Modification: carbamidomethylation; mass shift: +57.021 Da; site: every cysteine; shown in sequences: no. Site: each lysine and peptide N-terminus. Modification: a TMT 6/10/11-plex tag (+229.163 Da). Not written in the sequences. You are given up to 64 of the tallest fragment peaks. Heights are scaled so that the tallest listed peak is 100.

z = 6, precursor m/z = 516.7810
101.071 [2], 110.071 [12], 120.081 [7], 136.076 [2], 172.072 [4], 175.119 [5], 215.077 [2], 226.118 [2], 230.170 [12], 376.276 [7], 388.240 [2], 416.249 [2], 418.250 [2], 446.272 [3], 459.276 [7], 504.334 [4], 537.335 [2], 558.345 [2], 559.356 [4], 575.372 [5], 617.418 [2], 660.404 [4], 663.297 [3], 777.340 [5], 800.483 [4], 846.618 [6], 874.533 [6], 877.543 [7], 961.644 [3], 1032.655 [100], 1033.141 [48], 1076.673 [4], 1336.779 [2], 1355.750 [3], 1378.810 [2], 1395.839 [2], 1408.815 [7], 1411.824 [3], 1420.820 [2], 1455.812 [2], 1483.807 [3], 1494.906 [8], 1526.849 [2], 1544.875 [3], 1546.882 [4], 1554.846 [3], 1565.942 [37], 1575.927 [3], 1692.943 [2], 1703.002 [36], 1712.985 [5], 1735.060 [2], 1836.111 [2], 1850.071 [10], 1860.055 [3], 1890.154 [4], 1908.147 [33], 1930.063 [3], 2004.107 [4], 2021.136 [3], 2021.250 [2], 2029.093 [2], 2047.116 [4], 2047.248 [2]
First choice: ASAVESLRPSQQAPSGSDLANPQAQK
P(correct): 0.90
Other possibilities: none
Mods: only the fixed ones
Cleavages seen: 10 of 25
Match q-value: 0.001
Organism: Homo sapiens
Observed mass: 3094.642 Da
Residues whose order the peaks leave open: A1-S2, E5-Q11, P14-N21, P22-Q23
Peak labels: 376.276 is y1+ +K; 504.334 is y2+ +Q; 575.372 is y3+ +A; 800.483 is y5+ +PQ; 388.240 is b2+ +AS; 459.276 is b3+ +A; 558.345 is b4+ +V; 1355.750 is b11+; 1483.807 is b12+ +Q; 1554.846 is b13+ +A; 1455.812 is a12+; 1526.849 is a13+; 101.071 is imm. Q; 230.170 is intact tag

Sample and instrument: Sample: Homo sapiens. Proteolytic enzyme: trypsin. Note that the instrument was Q Exactive HF-X. The software merged each recognised isotope cluster into one peak at charge 1.